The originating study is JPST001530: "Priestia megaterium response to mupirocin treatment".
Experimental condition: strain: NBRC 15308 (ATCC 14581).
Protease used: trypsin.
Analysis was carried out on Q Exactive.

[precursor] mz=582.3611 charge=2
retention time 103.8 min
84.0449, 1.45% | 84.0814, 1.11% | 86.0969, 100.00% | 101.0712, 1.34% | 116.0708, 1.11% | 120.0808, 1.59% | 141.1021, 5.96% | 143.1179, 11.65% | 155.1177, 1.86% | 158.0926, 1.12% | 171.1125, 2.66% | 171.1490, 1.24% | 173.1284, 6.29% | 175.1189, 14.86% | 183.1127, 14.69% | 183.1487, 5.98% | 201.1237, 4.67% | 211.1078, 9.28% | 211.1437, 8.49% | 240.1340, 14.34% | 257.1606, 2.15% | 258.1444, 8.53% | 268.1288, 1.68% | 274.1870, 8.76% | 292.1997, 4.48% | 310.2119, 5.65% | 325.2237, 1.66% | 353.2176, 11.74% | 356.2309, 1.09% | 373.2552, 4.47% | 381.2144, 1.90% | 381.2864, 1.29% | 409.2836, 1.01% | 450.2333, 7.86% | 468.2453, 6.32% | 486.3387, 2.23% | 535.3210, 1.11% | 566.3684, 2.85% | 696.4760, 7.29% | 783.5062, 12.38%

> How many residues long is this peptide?
Residues: 11.

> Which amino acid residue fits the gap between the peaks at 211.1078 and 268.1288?
The gap comes to 57.0210. The residue that fits is glycine (G), residue mass 57.0215.

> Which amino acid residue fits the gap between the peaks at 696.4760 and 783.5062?
The gap comes to 87.0302. The residue that fits is serine (S), residue mass 87.0320.

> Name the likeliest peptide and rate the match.
[Gln->pyro-Glu]-QVGLSLPLVVR
Estimated confidence: near certain, 99%
Not ruled out: nothing close

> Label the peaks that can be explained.
a1 84.0449, immonium L/I 86.0969, immonium Q 101.0712, internal GL-CO 143.1179, y1-NH3 158.0926, internal GL 171.1125, internal LS-CO 173.1284, y1 175.1189, a2 183.1127, internal LP-CO 183.1487, internal LS 201.1237, b2 211.1078, internal LP 211.1437, a3 240.1340, y2-NH3 257.1606, internal GLS 258.1444, b3 268.1288, y2 274.1870, y5++ 292.1997, internal PLV 310.2119, a4 353.2176, y3-NH3 356.2309, y3 373.2552, b4 381.2144, internal PLVV 409.2836, b5-H2O 450.2333, b5 468.2453, y4 486.3387, y5-NH3 566.3684, y6 696.4760, y7 783.5062